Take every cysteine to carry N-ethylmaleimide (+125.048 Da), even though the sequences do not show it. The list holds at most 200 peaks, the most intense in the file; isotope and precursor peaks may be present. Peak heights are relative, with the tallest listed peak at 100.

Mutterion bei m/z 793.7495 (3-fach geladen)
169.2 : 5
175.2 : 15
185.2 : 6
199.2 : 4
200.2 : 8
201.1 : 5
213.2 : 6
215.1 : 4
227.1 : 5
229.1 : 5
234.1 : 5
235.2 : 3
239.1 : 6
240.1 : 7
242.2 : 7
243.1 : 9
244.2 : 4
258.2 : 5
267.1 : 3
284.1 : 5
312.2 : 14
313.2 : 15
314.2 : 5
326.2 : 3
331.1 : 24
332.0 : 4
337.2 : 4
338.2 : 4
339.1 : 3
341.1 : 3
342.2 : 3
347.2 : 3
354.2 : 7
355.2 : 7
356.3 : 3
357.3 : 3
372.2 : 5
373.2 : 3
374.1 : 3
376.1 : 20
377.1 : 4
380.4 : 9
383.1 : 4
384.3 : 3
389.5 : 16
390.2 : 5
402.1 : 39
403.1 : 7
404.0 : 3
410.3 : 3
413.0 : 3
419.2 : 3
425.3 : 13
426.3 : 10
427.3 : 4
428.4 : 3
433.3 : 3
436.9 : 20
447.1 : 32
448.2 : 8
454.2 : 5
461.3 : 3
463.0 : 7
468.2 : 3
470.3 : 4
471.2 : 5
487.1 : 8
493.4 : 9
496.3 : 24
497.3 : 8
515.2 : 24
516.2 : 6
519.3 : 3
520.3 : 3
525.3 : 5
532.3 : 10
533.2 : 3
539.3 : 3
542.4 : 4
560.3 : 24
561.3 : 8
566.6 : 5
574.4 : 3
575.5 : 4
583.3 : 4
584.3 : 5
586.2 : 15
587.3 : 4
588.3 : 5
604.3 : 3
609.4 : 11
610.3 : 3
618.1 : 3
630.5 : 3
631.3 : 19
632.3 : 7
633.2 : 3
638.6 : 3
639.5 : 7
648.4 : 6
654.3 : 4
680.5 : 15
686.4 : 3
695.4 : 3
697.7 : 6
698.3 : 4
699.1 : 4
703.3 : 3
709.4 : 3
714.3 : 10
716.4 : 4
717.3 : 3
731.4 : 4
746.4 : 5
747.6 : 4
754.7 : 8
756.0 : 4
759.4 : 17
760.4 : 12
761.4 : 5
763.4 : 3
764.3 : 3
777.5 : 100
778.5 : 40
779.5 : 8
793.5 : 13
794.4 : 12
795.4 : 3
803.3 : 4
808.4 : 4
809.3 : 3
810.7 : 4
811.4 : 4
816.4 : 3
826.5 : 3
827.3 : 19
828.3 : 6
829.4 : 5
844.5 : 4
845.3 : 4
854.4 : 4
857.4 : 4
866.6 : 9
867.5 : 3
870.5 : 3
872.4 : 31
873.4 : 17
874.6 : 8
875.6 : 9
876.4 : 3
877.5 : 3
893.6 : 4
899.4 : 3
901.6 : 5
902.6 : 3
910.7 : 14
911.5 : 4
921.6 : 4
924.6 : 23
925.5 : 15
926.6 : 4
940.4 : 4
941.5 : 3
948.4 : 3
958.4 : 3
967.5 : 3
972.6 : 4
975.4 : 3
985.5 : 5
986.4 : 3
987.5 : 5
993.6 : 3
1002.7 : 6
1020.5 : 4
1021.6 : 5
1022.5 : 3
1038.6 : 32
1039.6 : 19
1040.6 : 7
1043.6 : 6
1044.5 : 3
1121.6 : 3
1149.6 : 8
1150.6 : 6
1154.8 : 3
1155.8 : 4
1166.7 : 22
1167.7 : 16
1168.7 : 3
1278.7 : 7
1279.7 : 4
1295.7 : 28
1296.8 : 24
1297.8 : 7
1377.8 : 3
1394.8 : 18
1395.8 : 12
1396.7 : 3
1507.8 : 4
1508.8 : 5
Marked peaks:
175.2  y1+
312.2  y2+
425.3  y3+
496.3  y4+
609.4  y5+
680.5  y6+
777.5  y7+
924.6  y8+
1038.6  y9+
1166.7  y10+
1295.7  y11+
1394.8  y12+
1507.8  y13+
754.7  y13++
910.7  y16++
376.1  b2+
447.1  b3+
560.3  b4+
631.3  b5+
759.4  b6+
872.4  b7+
436.9  b7++
985.5  b8+
493.4  b8++
419.2  a3+
532.3  a4+
380.4  b6++ or y7-H2O++
389.5  y7++ or y10+++
377.1  b2+ isotope
448.2  b3+ isotope
497.3  y4+ isotope
561.3  b4+ isotope
610.3  y5+ isotope
632.3  b5+ isotope
778.5  y7+ isotope
873.4  b7+ isotope
925.5  y8+ isotope
986.4  b8+ isotope
1039.6  y9+ isotope
1167.7  y10+ isotope
1296.8  y11+ isotope
1395.8  y12+ isotope
1508.8  y13+ isotope
Putative IDs: {"CM(ox)ALAQLLVEQNFPAIAIHR": "very strong, 99%"}
Modified residues: oxidation on M2; Formula: C106H171N29O29S2; Precursor mass error: +1.2 ppm; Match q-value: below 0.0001; Neutral mass: 2378.227 Da; Order taken from the database: C1-M2

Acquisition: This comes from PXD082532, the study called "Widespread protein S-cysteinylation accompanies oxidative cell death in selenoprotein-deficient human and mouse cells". Species in the dataset: Homo sapiens and Mus musculus. The study asks whether disrupting selenocysteine metabolism upstream of GPX4 drives oxidative cell death, measuring protein S-cysteinylation. PSTK-knockout human HT-1080 cells and Txnrd1-knockout mouse Pfa1 cells were treated with or without buthionine sulfoximine to deplete glutathione, in the presence of liproxstatin-1, and cysteinylated, NEM-capped and unmodified cysteines were quantified in the same run. Conditions of this sample: extract: in-gel tryptic digest. Digestion protease: trypsin. Instrument: Orbitrap Fusion Lumos; fragmentation: HCD. Low-resolution MS/MS; allow 0.5 m/z on fragment masses.